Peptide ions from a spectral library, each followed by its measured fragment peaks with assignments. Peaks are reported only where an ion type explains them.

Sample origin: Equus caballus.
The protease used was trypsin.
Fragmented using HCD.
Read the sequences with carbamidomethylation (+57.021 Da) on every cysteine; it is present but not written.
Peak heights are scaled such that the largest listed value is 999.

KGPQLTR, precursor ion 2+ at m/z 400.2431
[84.081, 999] "imm K-NH3"
[86.097, 423] "imm L/I"
[175.120, 395] "y1"
[186.125, 450] "b2"
[259.141, 141] "y2-NH3"
[389.251, 199] "y3"
[391.240, 338] "precursor-H2O^2"
[391.734, 134] "precursor-NH3^2"
[614.363, 126] "y5"
[671.387, 325] "y6"
Match probability: 95%